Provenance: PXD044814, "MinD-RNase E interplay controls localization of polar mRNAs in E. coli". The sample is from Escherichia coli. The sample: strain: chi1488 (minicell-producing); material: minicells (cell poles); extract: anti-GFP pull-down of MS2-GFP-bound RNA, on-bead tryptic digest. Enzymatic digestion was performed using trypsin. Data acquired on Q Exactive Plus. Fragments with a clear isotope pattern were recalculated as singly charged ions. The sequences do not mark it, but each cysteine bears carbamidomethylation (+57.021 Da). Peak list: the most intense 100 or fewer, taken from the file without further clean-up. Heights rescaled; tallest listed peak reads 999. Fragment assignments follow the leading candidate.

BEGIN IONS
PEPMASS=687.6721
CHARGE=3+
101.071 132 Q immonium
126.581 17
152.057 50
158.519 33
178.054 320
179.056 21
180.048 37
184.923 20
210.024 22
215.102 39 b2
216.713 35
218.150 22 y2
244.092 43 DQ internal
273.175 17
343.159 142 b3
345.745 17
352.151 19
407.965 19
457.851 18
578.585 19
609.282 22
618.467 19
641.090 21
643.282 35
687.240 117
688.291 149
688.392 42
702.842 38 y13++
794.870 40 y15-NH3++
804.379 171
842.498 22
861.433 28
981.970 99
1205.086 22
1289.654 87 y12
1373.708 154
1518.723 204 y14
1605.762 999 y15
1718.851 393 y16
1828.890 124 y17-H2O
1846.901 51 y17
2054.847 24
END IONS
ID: VDQLSNDVNAMRSDVQAAK
Confidence: 90%
Alternative assignments: nothing close
Modified residues: none
Elemental formula: C83H141N27O32S
Monoisotopic mass: 2059.9957 Da
Error: -0.6 ppm
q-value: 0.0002
From protein: Major outer membrane lipoprotein Lpp (lpp, P69778)
Organism: Escherichia coli
Precursor neutral mass: 2059.994 Da
Stretches of unproven order: V1-D2, V8-A17, A18-K19